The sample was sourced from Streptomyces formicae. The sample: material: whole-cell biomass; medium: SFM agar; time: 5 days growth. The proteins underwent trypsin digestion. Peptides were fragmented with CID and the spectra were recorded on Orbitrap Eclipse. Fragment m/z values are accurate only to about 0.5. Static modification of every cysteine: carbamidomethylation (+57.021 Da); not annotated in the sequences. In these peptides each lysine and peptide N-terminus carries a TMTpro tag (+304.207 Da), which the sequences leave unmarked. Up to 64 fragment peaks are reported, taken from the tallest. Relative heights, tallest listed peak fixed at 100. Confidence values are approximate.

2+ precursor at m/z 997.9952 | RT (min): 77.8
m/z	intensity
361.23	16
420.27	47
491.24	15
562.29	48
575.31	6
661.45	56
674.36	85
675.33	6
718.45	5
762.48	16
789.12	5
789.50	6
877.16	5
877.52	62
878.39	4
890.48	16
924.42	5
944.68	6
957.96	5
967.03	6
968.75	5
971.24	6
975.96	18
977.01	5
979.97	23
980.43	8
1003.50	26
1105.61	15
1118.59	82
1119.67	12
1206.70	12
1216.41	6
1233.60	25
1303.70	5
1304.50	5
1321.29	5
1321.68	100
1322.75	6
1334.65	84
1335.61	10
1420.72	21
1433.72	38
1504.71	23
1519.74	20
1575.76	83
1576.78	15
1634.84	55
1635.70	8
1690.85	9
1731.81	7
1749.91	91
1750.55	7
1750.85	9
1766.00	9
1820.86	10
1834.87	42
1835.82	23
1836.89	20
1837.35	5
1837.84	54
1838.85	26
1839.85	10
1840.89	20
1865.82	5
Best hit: DAAVTDDLTDVVDDAR, 99%
Chemical formula: C76[13C]7H136N20[15N]2O34
Calculated mass: 1993.9765 Da
Share of listed intensity explained: 77%
Protein match: Internalin, putative (KY5_5654, A0A291QGE2)
Protein positions: 512-527
Protein's organism: Streptomyces formicae
Measured neutral mass: 1993.976 Da
Order not shown by the fragments: none
Fragment matches:
361.23	16	y3
420.27	47	b1
491.24	15	b2
562.29	48	b3
575.31	6	y5
661.45	56	b4
674.36	85	y6
675.33	6	y6 isotope
718.45	5	?
762.48	16	b5
789.12	5	?
789.50	6	y7
877.16	5	?
877.52	62	b6
878.39	4	b6 isotope
890.48	16	y8
924.42	5	?
944.68	6	?
957.96	5	?
967.03	6	?
968.75	5	?
971.24	6	?
975.96	18	?
977.01	5	?
979.97	23	?
980.43	8	?
1003.50	26	y9
1105.61	15	b8
1118.59	82	y10
1119.67	12	y10 isotope
1206.70	12	b9
1216.41	6	y11-NH3
1233.60	25	y11
1303.70	5	b10-H2O
1304.50	5	b10-H2O isotope
1321.29	5	?
1321.68	100	b10
1322.75	6	b10 isotope
1334.65	84	y12
1335.61	10	y12 isotope
1420.72	21	b11
1433.72	38	y13
1504.71	23	y14
1519.74	20	b12
1575.76	83	y15
1576.78	15	y15 isotope
1634.84	55	b13
1635.70	8	b13 isotope
1690.85	9	?
1731.81	7	b14-H2O
1749.91	91	b14
1750.55	7	?
1750.85	9	?
1766.00	9	?
1820.86	10	b15
1834.87	42	?
1835.82	23	?
1836.89	20	?
1837.35	5	?
1837.84	54	?
1838.85	26	?
1839.85	10	?
1840.89	20	?
1865.82	5	?